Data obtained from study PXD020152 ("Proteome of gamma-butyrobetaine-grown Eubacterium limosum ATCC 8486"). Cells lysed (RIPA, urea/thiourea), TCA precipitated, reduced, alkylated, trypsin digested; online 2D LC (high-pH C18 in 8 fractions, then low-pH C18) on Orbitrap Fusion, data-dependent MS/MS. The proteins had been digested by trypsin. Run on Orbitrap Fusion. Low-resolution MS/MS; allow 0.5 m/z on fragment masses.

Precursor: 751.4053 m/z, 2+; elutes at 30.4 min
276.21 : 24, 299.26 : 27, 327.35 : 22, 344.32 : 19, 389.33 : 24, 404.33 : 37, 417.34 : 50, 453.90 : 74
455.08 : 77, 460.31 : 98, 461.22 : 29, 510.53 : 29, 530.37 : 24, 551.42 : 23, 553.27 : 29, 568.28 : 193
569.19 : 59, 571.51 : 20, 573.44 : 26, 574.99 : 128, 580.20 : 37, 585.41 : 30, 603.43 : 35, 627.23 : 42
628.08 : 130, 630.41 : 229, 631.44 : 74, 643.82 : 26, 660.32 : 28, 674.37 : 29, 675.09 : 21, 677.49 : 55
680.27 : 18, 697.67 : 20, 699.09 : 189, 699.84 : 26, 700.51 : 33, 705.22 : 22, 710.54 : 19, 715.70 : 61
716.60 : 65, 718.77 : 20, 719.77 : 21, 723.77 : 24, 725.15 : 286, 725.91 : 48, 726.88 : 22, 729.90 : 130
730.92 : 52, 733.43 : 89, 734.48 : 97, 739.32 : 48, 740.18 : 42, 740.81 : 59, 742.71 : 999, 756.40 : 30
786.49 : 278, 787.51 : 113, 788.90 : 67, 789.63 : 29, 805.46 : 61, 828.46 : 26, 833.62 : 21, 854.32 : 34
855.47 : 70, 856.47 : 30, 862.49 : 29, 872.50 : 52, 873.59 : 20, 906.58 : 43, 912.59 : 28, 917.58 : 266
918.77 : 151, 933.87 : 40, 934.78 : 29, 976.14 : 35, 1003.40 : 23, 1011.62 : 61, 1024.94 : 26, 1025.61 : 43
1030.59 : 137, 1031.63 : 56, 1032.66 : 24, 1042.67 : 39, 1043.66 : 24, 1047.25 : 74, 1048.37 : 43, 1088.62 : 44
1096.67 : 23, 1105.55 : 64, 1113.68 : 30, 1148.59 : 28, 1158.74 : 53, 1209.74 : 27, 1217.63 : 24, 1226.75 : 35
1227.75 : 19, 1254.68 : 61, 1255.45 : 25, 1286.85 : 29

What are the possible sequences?
  QSGAQLMGVGIAIEK, 99%

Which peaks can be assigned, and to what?
y2 at 276.21; y3 at 389.33; y4 at 460.31; y4 iso1 at 461.22; b6-NH3 at 568.28; b6-NH3 iso1 at 569.19; y5 at 573.44; b6 at 585.41; y6 at 630.41; y6 iso1 at 631.44; precursor-H2O 2+ at 742.71; b8-NH3 at 756.40; y8 at 786.49; y8 iso1 at 787.51; b9-NH3 at 855.47; b9-NH3 iso1 at 856.47; b9 at 872.50; b9 iso1 at 873.59; y9 at 917.58; y9 iso1 at 918.77; b11-NH3 at 1025.61; y10 at 1030.59; y10 iso1 at 1031.63; b11 at 1042.67; b11 iso1 at 1043.66; b12 at 1113.68; y11 at 1158.74; b13-NH3 at 1209.74; b13 at 1226.75; b13 iso1 at 1227.75